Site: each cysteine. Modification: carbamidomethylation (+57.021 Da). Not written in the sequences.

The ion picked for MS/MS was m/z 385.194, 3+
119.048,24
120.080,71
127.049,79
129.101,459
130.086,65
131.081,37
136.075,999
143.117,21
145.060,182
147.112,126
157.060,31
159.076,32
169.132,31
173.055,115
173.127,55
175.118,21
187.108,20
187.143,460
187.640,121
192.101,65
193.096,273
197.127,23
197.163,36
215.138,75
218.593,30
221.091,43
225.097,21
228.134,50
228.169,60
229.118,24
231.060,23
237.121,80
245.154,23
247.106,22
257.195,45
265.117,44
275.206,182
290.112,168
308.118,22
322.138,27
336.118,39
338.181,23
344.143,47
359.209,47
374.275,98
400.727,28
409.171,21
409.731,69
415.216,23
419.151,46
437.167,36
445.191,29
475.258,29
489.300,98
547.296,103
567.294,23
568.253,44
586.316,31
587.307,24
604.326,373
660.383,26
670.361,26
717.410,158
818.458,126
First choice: N[Deamidated]GYTLDDVKK (very strong, 98%)
Elemental formula: C50H80N12O19
Explained intensity: 81%
Bonds covered: 8 of 9
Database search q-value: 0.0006
Order taken from the database: N1-G2
Peak labels: y_1 = 147.112, y_2 = 275.206, y_3 = 374.275, y_3^2 = 187.640, y_4 = 489.300, y_4^2 = 245.154, y_5 = 604.326, y_6 = 717.410, y_6^2 = 359.209, y_7 = 818.458, y_7^2 = 409.731, b_2 = 173.055, b_3 = 336.118, b_4 = 437.167, y_1-H2O = 129.101, y_1-NH3 = 130.086, y_2-H2O = 257.195, y_5-H2O = 586.316, y_5-NH3 = 587.307, y_7-H2O^2 = 400.727, b_4-H2O = 419.151, a_2 = 145.060, a_4 = 409.171, int. TL-CO = 187.143, int. GY-CO = 193.096, int. TL-H2O = 197.127, int. TL = 215.138, int. GY = 221.091, int. VK = 228.169, int. LD = 229.118, int. DD = 231.060, int. YT-CO = 237.121, int. YT-H2O = 247.106, int. YT = 265.117, int. GYT = 322.138, int. LDD = 344.143, int. TLDD = 445.191, imm. Y = 136.075

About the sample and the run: The peptides come from proteins digested with trypsin. Instrument = Orbitrap Exploris 480; fragmentation = HCD.